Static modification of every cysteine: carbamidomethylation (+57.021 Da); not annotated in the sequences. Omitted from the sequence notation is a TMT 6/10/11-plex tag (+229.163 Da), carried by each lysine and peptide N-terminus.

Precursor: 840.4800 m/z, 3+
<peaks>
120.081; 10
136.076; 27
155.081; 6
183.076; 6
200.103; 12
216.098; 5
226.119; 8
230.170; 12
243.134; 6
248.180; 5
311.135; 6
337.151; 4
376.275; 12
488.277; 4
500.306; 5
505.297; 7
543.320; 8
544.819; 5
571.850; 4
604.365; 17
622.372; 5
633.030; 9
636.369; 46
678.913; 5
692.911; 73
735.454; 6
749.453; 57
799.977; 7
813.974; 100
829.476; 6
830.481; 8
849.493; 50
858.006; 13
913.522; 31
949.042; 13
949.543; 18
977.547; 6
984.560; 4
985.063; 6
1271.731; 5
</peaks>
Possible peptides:
#1 GIIRPGTAFELLEAQAATGYVI: 90%
PTMs: only the fixed ones
Chemical formula: C113[13C]4H188N27[15N]O33
Explained intensity: 76%
Source protein: Plectin (PLEC, Q15149)
Peptide ends: one end was not made by the enzyme
Stretches of unproven order: G1-F9, T18-I22
Peaks accounted for:
571.85,b9++
1271.73,b10
636.37,b10++
692.91,b11++
749.45,b12++
813.97,b13++
849.49,b14++
913.52,b15++
949.04,b16++
984.56,b17++
155.08,int PG
200.10,int AQ
243.13,int EL
120.08,immonium F
136.08,immonium Y
230.17,cleaved tag
949.54,b16++ M+1
985.06,b17++ M+1

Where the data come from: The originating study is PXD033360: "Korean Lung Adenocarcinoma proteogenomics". Origin (species): Homo sapiens. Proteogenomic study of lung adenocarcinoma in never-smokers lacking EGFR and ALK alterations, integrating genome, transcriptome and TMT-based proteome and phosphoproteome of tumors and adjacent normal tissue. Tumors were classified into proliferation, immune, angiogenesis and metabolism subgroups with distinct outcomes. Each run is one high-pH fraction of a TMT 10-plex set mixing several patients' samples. Sample conditions: material: lung tissue; clinical group: never-smoker lung adenocarcinoma without EGFR or ALK alteration; extract: tryptic peptides, high-pH reversed-phase fraction, global proteome; fraction: 22. The protease used was trypsin. Measured on Q Exactive (HCD).